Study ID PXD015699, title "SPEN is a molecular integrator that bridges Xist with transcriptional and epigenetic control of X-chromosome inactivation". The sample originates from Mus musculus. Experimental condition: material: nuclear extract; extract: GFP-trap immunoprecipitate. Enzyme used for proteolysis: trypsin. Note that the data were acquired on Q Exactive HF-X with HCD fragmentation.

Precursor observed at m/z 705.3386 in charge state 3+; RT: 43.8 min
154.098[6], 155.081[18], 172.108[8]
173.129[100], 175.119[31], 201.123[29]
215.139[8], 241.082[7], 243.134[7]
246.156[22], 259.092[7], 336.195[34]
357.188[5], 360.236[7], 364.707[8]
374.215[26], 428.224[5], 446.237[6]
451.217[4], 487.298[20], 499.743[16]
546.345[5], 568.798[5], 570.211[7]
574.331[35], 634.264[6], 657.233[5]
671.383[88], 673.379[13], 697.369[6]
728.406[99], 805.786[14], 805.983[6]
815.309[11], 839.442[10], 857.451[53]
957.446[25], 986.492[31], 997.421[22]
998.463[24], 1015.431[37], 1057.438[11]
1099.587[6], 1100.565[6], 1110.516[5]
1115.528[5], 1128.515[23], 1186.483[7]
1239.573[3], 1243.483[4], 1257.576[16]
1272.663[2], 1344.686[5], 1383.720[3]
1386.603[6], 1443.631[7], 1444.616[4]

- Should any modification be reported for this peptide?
  No modifications to list.

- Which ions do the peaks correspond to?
  175.119 y1 | 246.156 y2 | 374.215 y3 | 487.298 y4 | 574.331 y5 | 671.383 y6 | 336.195 y6 2+ | 728.406 y7 | 364.707 y7 2+ | 857.451 y8 | 986.492 y9 | 1344.686 y13 | 957.446 y18 2+ | 201.123 b2 | 1015.431 b10 | 1128.515 b11 | 1386.603 b13 | 1443.631 b14 | 357.188 y3-NH3 | 839.442 y8-H2O | 997.421 b10-H2O | 1110.516 b11-H2O | 173.129 a2 | 155.081 internal-GP | 215.139 internal-LE-CO | 241.082 internal-EE-H2O | 243.134 internal-LE | 259.092 internal-EE

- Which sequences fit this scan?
  SLSTEDHSSALEEGPSLQAR (secure, 99%)

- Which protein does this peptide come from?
  DNA annealing helicase and endonuclease ZRANB3 (Zranb3, Q6NZP1), residues 578 to 597.

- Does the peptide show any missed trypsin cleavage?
  No site was missed.

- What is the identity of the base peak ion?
  m/z 173.129 is due to a2, that is, the first 2 residues (SL), charge 1+, minus CO.